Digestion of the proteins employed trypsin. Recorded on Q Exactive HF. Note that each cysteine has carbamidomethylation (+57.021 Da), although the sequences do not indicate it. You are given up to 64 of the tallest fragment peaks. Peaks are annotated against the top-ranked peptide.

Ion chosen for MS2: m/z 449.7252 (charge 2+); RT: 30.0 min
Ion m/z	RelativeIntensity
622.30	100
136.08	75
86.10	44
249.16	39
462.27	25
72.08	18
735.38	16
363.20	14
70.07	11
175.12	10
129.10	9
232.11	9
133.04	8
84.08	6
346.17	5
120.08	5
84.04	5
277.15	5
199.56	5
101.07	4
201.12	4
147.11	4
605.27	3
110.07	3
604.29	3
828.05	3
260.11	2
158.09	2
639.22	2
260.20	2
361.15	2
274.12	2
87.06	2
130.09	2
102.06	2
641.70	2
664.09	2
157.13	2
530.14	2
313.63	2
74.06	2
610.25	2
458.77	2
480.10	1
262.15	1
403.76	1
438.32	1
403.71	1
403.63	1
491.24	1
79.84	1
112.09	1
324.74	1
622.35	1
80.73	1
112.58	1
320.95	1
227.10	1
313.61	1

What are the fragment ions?
175.12 is y1; 262.15 is y2; 363.20 is y3; 462.27 is y4; 622.30 is y5; 735.38 is y6; 277.15 is b2; 158.09 is y1-NH3; 346.17 is y3-NH3; 604.29 is y5-H2O; 605.27 is y5-NH3; 249.16 is a2; 201.12 is internal-VT; 232.11 is internal-CV-CO; 260.11 is internal-CV; 274.12 is internal-LC; 361.15 is internal-CVT; 72.08 is imm V; 74.06 is imm T; 86.10 is imm L/I; 112.09 is imm R-NH3; 133.04 is imm C(cam); 136.08 is imm Y

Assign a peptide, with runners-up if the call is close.
YLCVTSR
Match confidence: 0.99